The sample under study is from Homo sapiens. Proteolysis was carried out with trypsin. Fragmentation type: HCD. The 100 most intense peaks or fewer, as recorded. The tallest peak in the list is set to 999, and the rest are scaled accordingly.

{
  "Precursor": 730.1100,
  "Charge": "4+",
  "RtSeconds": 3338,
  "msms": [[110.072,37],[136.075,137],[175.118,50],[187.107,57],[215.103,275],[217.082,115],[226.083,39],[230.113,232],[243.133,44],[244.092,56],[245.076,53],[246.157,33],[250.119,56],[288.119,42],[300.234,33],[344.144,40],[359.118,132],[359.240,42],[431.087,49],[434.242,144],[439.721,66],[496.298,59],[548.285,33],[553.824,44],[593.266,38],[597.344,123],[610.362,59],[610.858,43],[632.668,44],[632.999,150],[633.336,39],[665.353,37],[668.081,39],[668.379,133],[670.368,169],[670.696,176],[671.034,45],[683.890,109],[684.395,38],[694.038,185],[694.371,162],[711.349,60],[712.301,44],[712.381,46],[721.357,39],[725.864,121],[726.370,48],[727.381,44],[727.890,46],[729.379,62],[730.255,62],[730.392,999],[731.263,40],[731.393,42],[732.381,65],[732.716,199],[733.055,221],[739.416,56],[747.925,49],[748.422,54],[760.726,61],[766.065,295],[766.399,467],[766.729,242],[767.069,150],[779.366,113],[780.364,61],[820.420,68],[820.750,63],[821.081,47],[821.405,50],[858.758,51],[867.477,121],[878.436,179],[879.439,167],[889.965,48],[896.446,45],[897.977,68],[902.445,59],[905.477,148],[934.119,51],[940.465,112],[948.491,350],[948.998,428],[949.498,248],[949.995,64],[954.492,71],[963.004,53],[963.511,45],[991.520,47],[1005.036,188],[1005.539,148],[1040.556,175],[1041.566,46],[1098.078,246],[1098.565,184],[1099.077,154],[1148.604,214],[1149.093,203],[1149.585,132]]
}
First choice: VDENYTDALSNQLRLAMDAQATHLAR picked at isotope +1
Confidence: 0.55
Close rivals: VDEN(deam)YTDALSNQLRLAMDAQATHLAR (prob. 0.35)
From protein: RIB43A-like with coiled-coils protein 1 (RIBC1, Q8N443); Residues: 176-201; Organism: Homo sapiens; Precursor neutral mass: 2916.411 Da (M+1 peak)
Peak identities, taking the likeliest candidate:
mz,ion
766.40,y21+++ M+1
949.00,y17++ M+1
948.49,y17++
766.07,y21+++
215.10,b2
949.50,y17++ M+2
1098.08,y20++
766.73,y21+++ M+2
733.06,y20+++ M+2
1148.60,y21++
732.72,y20+++ M+1
1005.04,y18++
694.04,y19+++
1040.56,y19++
694.37,y19+++ M+1
633.00,y17+++ M+1
767.07,y21+++ M+3
1005.54,y18++ M+1
434.24,y8++
136.08,imm(Y)
668.38,y6
359.12,int. DEN
597.34,y5
867.48,y8
217.08,int. TD
820.42,y22+++
732.38,y20+++
950.00,y17++ M+3
820.75,y22+++ M+1
902.45,b16++
496.30,y4
187.11,a2
244.09,int. EN
245.08,int. DE
175.12,y1
821.08,y22+++ M+2
632.67,y17+++
288.12,int. TDA
359.24,y3
344.14,b3
226.08,int. EN-H2O
633.34,y17+++ M+2
110.07,imm(H)
246.16,y2